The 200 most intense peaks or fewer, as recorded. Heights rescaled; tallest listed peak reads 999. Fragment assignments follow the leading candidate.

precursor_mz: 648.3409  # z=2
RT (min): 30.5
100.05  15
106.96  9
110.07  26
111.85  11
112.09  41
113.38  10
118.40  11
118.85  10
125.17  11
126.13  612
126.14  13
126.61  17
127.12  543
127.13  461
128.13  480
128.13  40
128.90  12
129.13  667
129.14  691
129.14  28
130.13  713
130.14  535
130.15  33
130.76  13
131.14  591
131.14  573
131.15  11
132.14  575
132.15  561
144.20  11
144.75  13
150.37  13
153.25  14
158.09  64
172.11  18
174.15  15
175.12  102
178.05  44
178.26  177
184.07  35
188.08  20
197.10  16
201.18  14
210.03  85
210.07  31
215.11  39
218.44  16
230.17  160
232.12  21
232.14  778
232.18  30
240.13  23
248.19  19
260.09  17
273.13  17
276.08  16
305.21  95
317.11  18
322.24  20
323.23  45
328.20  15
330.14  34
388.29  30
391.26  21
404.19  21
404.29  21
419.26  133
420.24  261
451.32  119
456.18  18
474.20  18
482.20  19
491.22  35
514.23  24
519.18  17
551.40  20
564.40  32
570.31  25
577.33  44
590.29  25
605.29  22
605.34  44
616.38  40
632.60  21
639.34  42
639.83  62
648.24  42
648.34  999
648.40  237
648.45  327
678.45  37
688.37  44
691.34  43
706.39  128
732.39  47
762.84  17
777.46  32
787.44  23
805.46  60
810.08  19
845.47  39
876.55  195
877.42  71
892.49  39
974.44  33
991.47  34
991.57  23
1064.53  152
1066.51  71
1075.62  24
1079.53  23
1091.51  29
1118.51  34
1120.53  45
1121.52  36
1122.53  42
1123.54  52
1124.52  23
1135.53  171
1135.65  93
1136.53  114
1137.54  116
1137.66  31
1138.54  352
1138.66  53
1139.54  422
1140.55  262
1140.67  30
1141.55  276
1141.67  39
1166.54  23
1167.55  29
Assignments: y1 = 175.12 | y2 = 232.14 | y4 = 404.19 | y5 = 491.22 | y6 = 590.29 | y7 = 691.34 | y8 = 877.42 | b1 = 419.26 | b2 = 605.34 | b3 = 706.39 | b4 = 805.46 | b5 = 892.49 | b7 = 1064.53 | y1-NH3 = 158.09 | y2-NH3 = 215.11 | y3-NH3 = 330.14 | y5-NH3 = 474.20 | b3-H2O = 688.37 | b4-H2O = 787.44 | a1 = 391.26 | a4 = 777.46 | prec-H2O(2+) = 639.34 | prec-NH3(2+) = 639.83 | prec(2+) = 648.34 | internal-SGD = 260.09 | internal-SGDG = 317.11 | imm(R-NH3) = 112.09 | cleaved tag = 305.21 | reporter = 126.13 | reporter = 126.14 | reporter = 127.12 | reporter = 127.13 | reporter = 128.13 | reporter = 128.13 | reporter = 129.13 | reporter = 129.14 | reporter = 129.14 | reporter = 130.13 | reporter = 130.14 | reporter = 130.15 | reporter = 131.14 | reporter = 131.14 | reporter = 131.15 | reporter = 132.14 | reporter = 132.15
Top candidate: (+304.21)-NWTVSGDGR, probability 99%
Modifications: a TMTpro tag on the N-terminus | Elemental formula: C49[13C]7H87N15[15N]2O18 | Monoisotopic mass: 1294.6591 Da | Precursor mass error: +6.3 ppm | Intensity explained: 67% | Bond coverage: 7 of 8 | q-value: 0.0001 | Precursor neutral mass: 1294.667 Da | Residues whose order the peaks leave open: G6-D7

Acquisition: The specimen is from Mus musculus. Experimental condition: material: heart. The digestion used trypsin. Instrument: Orbitrap Fusion Lumos (fragmentation by HCD).